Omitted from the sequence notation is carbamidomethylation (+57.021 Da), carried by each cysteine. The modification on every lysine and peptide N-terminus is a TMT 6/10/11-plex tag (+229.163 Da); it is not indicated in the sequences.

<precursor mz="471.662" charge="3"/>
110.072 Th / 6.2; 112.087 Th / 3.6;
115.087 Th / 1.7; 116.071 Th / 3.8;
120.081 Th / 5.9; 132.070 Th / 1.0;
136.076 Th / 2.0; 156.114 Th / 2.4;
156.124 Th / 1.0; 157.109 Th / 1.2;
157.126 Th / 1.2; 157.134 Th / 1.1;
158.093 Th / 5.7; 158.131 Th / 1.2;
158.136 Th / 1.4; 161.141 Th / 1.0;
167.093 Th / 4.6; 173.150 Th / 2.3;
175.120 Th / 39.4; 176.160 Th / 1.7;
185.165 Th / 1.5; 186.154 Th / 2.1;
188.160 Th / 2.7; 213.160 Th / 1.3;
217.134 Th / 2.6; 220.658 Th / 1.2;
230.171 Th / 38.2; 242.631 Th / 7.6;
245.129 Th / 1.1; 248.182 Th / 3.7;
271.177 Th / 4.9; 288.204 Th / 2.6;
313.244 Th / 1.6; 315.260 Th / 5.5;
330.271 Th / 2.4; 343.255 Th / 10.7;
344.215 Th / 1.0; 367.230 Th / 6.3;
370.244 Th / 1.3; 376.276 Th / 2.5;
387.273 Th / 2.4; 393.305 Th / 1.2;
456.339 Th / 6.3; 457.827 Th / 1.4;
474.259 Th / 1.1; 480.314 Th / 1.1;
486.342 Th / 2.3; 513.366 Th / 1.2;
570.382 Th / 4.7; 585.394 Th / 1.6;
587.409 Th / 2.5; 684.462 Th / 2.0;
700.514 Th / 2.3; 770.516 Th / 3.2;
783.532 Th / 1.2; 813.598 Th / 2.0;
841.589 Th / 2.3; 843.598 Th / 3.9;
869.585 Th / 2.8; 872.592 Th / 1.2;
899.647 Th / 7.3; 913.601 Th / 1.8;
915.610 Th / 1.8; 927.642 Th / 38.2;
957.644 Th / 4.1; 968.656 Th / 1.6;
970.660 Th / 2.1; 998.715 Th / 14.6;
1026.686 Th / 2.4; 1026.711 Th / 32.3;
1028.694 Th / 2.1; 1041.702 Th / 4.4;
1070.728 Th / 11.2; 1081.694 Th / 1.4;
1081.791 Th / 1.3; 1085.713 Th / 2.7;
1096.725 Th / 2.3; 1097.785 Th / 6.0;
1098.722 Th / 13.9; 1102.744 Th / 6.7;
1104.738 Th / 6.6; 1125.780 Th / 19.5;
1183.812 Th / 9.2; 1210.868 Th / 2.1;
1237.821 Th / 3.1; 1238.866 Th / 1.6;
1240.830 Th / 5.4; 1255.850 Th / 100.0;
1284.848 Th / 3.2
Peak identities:
- 175.120: y1 +R
- 288.204: y2 +L
- 387.273: y3 +V
- 486.342: y4 +V
- 843.598: y5 +K
- 957.644: y6 +N
- 1070.728: y7 +L
- 343.255: b1 +L
- 456.339: b2 +L
- 570.382: b3 +N
- 927.642: b4 +K
- 1026.711: b5 +V
- 1125.780: b6 +V
- 1238.866: b7 +L
- 157.109: y1-H2O
- 158.093: y1-NH3
- 271.177: y2-NH3
- 370.244: y3-NH3
- 315.260: a1
- 899.647: a4
- 998.715: a5
- 1097.785: a6
- 1210.868: a7
- 585.394: int(LNK)
- 684.462: int(LNKV)
- 112.087: imm. R-NH3
- 230.171: tag ion
ID: LLNKVVLR, 99%
Formula: C60[13C]8H123N15[15N]2O14; Theoretical neutral mass: 1411.9644 Da; Share of listed intensity explained: 50%; Bonds covered: 7 of 7; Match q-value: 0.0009; Protein match: Cell division cycle and apoptosis regulator protein 1 (CCAR1, Q8IX12); Position in protein: 964-971; Neutral mass: 1411.964 Da; Residues whose order the peaks leave open: none

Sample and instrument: The sample comes from Homo sapiens. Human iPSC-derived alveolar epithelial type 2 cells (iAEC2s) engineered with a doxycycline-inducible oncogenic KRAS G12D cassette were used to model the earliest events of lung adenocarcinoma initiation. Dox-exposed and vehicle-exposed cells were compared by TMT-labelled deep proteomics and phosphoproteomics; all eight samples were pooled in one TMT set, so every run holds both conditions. The sample: strain: iPSC line with NKX2-1 GFP and SFTPC tdTomato reporters; material: iPSC-derived alveolar epithelial type 2 cells; genotype: doxycycline-inducible KRAS G12D in AAVS1; extract: whole proteome; tmt mix: doxycycline vs vehicle. Cleavage enzyme: trypsin. MS/MS acquired on Q Exactive HF-X. Where isotope peaks gave a fragment's charge, it was converted to its singly charged m/z.